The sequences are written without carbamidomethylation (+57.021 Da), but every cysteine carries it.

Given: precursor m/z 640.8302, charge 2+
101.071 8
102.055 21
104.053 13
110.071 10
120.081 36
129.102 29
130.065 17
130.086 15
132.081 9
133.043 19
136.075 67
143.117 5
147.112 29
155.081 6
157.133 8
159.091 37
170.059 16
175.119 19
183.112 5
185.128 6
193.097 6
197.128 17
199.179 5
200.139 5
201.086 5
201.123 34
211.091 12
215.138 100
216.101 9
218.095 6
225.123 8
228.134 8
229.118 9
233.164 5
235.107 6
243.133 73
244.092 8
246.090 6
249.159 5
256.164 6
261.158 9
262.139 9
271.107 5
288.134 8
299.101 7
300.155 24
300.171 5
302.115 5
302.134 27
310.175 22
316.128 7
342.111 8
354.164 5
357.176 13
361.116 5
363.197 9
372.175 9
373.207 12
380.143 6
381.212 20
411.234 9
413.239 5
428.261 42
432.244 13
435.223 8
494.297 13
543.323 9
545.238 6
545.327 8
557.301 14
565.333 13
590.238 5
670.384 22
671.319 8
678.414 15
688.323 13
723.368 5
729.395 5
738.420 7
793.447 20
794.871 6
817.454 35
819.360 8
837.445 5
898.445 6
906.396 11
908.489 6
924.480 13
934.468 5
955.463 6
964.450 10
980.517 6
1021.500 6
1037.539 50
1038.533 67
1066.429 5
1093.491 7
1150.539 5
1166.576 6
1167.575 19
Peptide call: IENMDLALAYK
P(correct): 0.99
Chemical formula: C57H93N13O18S | Theoretical neutral mass: 1279.6482 Da | Precursor error: -1.9 ppm | Share of listed intensity explained: 43% | Bonds covered: 10 of 10 | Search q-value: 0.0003 | Protein: Protein NDRG4-like (LOC116294900, A0A6P8HQ02) | Location: 210-220
Matched peaks:
- a2, 215.14
- b2, 243.13
- immonium Y, 136.08
- y9, 1038.53
- y1, 147.11
- y1-H2O, 129.10
- int(DLA), 300.16
- y2, 310.18
- immonium E, 102.06
- y7, 793.45
- y3, 381.21
- y10, 1167.58
- y6, 678.41
- y1-NH3, 130.09
- y5, 565.33
- y4, 494.30
- y8, 924.48
- immonium M, 104.05
- b3, 357.18
- b2-H2O, 225.12
- y9-NH3, 1021.50
- int(ALA), 256.16
- y10-NH3, 1150.54
- int(DLAL), 413.24
- int(NMD), 361.12

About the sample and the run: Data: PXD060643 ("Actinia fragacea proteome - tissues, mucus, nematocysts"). Species: Actinia fragacea. Sample details: material: nematocysts; extract: SDT buffer protein extract, trypsin digest. The digestion used trypsin. The instrument was Q Exactive HF.